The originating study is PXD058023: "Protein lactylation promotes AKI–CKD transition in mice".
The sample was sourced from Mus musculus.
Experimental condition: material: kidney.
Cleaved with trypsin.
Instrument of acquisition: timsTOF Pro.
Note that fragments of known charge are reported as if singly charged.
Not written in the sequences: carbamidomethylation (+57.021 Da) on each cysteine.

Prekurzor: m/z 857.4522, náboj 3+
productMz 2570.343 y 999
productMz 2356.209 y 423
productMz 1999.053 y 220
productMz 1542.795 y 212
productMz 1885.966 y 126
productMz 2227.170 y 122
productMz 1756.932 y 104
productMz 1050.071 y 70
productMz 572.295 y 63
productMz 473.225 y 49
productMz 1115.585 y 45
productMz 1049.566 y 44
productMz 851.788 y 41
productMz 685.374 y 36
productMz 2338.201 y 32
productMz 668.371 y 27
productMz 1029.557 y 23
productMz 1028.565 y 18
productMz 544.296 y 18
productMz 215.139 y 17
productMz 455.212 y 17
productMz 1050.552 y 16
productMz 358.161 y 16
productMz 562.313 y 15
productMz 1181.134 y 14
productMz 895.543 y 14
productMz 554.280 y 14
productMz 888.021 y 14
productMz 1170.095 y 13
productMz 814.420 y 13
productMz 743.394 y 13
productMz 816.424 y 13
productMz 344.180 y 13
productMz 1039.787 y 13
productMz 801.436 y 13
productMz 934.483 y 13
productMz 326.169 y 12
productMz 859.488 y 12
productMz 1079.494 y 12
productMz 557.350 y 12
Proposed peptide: TIEEVIEK[hydroxyisobutyryl]GFEDDRIEALLHK
Confidence in the match: 40%
Next best: other, probability 60%
Measured neutral mass: 2569.335 Da
Ions assigned: 215.139 -> b2, 326.169 -> b3-H2O, 344.180 -> b3, 358.161 -> internal-EEV, 455.212 -> b4-H2O, 473.225 -> b4, 544.296 -> a5, 554.280 -> b5-H2O, 572.295 -> b5, 685.374 -> b6, 743.394 -> y12²⁺, 814.420 -> b7, 934.483 -> y15-H2O²⁺, 1028.565 -> b8, 1049.566 -> y17²⁺, 1050.071 -> y17²⁺ iso1, 1170.095 -> y19-NH3²⁺, 1542.795 -> y13, 1756.932 -> y14, 1885.966 -> y15, 1999.053 -> y16, 2227.170 -> y18, 2338.201 -> y19-H2O, 2356.209 -> y19, 2570.343 -> parent